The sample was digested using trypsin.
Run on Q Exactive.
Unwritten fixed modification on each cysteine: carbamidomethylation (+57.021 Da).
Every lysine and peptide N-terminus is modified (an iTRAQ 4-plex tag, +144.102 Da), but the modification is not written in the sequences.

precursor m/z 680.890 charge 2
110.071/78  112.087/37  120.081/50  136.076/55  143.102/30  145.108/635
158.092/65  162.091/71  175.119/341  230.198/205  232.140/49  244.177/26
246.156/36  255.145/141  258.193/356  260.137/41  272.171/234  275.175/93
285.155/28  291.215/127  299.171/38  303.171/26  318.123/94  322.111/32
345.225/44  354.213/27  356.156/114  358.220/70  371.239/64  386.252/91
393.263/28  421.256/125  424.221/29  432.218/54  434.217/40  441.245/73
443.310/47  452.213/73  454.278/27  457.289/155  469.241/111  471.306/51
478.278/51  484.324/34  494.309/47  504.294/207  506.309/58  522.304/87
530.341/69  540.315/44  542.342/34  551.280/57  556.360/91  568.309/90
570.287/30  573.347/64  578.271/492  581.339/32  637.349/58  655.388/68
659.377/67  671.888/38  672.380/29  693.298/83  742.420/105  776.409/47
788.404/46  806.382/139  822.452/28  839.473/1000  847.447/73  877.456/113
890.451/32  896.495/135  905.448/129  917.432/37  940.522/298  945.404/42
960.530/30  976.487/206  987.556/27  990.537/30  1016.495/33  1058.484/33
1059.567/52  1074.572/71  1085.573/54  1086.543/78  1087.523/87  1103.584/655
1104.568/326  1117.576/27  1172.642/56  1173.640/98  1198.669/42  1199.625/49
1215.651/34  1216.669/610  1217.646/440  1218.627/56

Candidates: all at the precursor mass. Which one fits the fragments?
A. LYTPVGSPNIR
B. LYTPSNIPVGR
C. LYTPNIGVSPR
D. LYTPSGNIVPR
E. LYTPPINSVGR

Chosen: D (LYTPSGNIVPR). Per candidate, the matched b and y ions number 8 for A, 10 for B, 9 for C, 14 for D and 9 for E.

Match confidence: secure
Peaks accounted for:
112.087	R-NH3 immonium
136.076	Y immonium
145.108	cleaved tag
158.092	y1-NH3
175.119	y1
230.198	a1
255.145	y2-NH3
258.193	b1
272.171	y2
285.155	internal GNI
354.213	y3-NH3
356.156	internal PSGN
371.239	y3
393.263	a2
421.256	b2
469.241	internal PSGNI
484.324	y4
494.309	a3
504.294	b3-H2O
522.304	b3
568.309	internal PSGNIV
581.339	y5-NH3
655.388	y6
671.888	prec-H2O++
672.380	prec-NH3++
742.420	y7
822.452	y8-NH3
839.473	y8
877.456	b7
940.522	y9
990.537	b8
1085.573	y10-H2O
1103.584	y10